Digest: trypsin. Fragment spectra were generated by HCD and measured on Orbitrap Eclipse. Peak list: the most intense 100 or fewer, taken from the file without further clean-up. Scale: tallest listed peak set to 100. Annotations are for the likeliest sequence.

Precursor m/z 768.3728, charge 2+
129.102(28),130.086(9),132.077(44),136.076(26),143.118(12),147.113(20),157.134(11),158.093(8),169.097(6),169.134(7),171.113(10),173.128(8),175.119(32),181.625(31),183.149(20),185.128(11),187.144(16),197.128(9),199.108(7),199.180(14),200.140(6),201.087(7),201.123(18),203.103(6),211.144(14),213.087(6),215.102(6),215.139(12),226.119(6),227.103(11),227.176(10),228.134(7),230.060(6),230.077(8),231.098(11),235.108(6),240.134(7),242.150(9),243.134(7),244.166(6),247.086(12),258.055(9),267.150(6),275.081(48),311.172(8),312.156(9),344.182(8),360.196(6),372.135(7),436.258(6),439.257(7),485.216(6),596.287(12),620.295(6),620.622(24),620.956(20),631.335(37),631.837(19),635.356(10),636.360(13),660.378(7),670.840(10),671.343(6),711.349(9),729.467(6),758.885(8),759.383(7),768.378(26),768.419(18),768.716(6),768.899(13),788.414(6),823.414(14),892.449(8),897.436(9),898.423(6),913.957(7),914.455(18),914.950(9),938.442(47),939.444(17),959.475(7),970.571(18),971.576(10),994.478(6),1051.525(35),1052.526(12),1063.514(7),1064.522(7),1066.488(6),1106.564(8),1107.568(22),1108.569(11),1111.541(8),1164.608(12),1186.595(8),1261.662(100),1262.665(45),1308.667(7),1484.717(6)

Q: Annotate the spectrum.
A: 147.113 = y1, 436.258 = y4, 596.287 = y5, 823.414 = y7, 938.442 = y8, 1051.525 = y9, 1164.608 = y10, 1261.662 = y11, 631.335 = y11++, 711.349 = y12++, 275.081 = b2, 372.135 = b3, 485.216 = b4, 129.102 = y1-H2O, 130.086 = y1-NH3, 200.140 = y2-H2O, 201.123 = y2-NH3, 258.055 = b2-NH3, 247.086 = a2, 439.257 = int. PLID, 631.837 = y11++ iso1, 939.444 = y8 iso1, 1052.526 = y9 iso1, 1262.665 = y11 iso1

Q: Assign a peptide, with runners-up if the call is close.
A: NC[+57.0215]PLIDNIC[+57.0215]AFAK (confidence 0.99)

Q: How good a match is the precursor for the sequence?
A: The error is +2.5 ppm relative to the theoretical m/z of 768.3709.

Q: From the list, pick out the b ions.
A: b2, b3 and b4.

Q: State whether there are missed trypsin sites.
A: Count: 0.

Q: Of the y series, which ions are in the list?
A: y1, y4, y5, y7, y8, y9, y10, y11 and y12.